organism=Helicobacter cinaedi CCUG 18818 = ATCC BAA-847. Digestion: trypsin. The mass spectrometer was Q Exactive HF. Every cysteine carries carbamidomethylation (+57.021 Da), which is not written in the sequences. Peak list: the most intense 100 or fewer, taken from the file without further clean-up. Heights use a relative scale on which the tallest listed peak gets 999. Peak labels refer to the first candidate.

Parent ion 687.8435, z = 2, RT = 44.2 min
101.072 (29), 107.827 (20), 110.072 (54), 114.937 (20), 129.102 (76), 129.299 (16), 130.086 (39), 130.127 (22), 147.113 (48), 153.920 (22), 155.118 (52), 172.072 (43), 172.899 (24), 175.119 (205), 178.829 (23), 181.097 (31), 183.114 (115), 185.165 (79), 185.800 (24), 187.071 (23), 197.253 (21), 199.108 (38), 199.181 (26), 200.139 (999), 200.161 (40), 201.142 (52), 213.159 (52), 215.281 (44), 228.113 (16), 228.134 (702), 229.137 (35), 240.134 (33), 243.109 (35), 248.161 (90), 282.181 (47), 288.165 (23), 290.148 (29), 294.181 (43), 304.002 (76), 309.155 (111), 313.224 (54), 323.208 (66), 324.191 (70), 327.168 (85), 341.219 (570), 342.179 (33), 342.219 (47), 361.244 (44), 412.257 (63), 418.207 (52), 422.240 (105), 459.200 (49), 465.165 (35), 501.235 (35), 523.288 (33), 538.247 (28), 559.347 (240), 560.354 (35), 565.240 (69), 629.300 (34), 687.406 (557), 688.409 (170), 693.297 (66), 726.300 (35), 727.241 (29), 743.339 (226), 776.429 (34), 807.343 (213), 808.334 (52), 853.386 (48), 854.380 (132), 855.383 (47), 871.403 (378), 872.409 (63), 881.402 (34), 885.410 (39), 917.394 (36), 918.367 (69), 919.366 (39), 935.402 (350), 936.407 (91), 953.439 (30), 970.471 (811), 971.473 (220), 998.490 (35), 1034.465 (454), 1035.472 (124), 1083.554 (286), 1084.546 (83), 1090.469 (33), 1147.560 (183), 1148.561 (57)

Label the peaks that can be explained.
101.072 → Q immonium
175.119 → y1
185.165 → internal IV-CO
200.139 → a2
201.142 → a2 M+1
213.159 → internal IV
228.134 → b2
229.137 → b2 M+1
243.109 → internal QN
290.148 → y2
313.224 → a3
323.208 → b3-H2O
324.191 → b3-NH3
341.219 → b3
342.179 → internal VQN
342.219 → b3 M+1
418.207 → y3
459.200 → y7-H2O++
565.240 → y4
629.300 → y5-CH4SO
693.297 → y5
743.339 → y6-CH4SO
807.343 → y6
871.403 → y7-CH4SO
872.409 → y7-CH4SO M+1
917.394 → y7-H2O
918.367 → y7-NH3
919.366 → y7-NH3 M+1
935.402 → y7
936.407 → y7 M+1
970.471 → y8-CH4SO
971.473 → y8-CH4SO M+1
1034.465 → y8
1035.472 → y8 M+1
1083.554 → y9-CH4SO
1147.560 → y9
1148.561 → y9 M+1

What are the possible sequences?
NLIVQNQM[+15.9949]QDR 99%